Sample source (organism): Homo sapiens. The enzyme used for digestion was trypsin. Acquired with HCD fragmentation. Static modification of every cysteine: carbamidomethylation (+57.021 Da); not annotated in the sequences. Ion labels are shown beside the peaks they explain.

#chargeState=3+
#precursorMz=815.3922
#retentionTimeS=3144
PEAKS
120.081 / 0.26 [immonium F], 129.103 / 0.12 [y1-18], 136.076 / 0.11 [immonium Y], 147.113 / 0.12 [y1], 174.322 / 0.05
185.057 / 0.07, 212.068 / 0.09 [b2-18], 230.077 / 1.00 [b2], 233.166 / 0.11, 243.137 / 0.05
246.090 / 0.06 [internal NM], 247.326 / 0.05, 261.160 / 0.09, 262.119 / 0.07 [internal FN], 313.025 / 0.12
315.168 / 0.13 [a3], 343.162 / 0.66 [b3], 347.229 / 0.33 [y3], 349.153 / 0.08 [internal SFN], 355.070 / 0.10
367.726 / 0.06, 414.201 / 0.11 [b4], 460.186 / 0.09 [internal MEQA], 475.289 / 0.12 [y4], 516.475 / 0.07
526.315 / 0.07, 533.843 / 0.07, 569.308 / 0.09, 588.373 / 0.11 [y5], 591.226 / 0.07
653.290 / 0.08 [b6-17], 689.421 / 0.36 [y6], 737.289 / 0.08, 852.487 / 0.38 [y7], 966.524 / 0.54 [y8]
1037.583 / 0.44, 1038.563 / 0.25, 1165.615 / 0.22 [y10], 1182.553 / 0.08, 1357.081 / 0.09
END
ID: DNLAQQSFNMEQANYTIQSLK selected as M+1 (probable)
Monoisotopic mass: 2442.1485 Da
Intensity explained: 72%
Cleavages seen: 11 of 20
Taxon: Homo sapiens
Precursor neutral mass: 2443.155 Da (M+1 peak)
Order not shown by the fragments: D1-N2, Q5-E11, Q12-A13, S19-L20